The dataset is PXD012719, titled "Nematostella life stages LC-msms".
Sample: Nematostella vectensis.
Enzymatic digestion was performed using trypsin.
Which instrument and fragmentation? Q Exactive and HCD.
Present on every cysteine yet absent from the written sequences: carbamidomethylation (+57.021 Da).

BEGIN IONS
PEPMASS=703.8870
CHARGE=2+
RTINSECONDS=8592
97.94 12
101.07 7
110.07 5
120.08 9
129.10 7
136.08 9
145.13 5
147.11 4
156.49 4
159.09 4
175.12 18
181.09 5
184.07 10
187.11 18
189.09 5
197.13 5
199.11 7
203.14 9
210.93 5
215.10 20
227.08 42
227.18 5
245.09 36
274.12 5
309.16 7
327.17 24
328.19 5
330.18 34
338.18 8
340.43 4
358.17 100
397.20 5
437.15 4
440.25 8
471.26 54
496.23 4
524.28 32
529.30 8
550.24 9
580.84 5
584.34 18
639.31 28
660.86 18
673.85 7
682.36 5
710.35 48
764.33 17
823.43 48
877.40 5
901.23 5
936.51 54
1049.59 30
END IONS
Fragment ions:
| m/z | ion |
|---|---|
| 175.12 | y1 |
| 338.18 | y2 |
| 524.28 | y4 |
| 639.31 | y5 |
| 710.35 | y6 |
| 823.43 | y7 |
| 936.51 | y8 |
| 1049.59 | y9 |
| 245.09 | b2 |
| 358.17 | b3 |
| 471.26 | b4 |
| 584.34 | b5 |
| 227.08 | b2-H2O |
| 330.18 | a3 |
| 187.11 | SV internal |
| 227.18 | LL internal |
| 136.08 | immonium Y |
Possible peptides:
1. (+43.01)-SNLLLLADSVYR (confidence 90%)
PTMs: carbamylation on the N-terminus
Molecular formula: C62H103N17O20
Monoisotopic mass: 1405.7565 Da
Error: +2.1 ppm
Intensity explained: 69%
Protein match: Protein DD3-3 (NEMVEDRAFT_v1g239646, A7RNS1)
Residues: 464-475
Taxon: Nematostella vectensis
Observed mass: 1405.759 Da
Residues whose order the peaks leave open: S1-N2, S9-V10